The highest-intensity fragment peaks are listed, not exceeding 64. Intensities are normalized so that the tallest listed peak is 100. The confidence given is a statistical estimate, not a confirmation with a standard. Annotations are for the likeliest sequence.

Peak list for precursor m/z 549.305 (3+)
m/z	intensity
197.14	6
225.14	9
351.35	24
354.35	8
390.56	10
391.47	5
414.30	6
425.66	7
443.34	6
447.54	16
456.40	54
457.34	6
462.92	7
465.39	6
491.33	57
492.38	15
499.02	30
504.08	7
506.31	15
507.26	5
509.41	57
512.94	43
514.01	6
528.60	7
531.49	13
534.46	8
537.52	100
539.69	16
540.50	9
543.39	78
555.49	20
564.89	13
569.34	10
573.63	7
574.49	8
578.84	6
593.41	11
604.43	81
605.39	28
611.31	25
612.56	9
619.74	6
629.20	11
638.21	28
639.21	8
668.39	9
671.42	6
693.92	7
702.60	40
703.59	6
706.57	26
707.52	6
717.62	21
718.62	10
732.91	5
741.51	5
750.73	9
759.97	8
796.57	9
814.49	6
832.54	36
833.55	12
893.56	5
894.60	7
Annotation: 491.33 (y5), 604.43 (y6), 717.62 (y7), 832.54 (y8), 509.41 (y10^2), 638.21 (y12^2), 702.60 (y13^2), 814.49 (b7), 465.39 (b8^2), 750.73 (b14^2), 564.89 (y11-H2O^2), 225.14 (b2-H2O), 611.31 (b5-H2O), 668.39 (b6-H2O), 796.57 (b7-H2O), 456.40 (b8-H2O^2), 512.94 (b9-H2O^2), 569.34 (b10-H2O^2), 543.39 (precursor-H2O^3), 492.38 (y5+i), 605.39 (y6+i), 718.62 (y7+i), 833.55 (y8+i)
Peptide matches: {"ELEKEGKDILTTAAK": "99%"}
PTMs: none; Calculated mass: 1644.8934 Da; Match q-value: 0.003; Neutral mass: 1644.893 Da; Residues the ladder does not order: E1-L2, K4-E5, G6-K7, T11-A14

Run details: The study covers Bathymodiolus thermophilus and Bathymodiolus azoricus. Sample conditions: material: gill tissue. The digest was prepared with trypsin. Fragment tolerance: 0.5 m/z.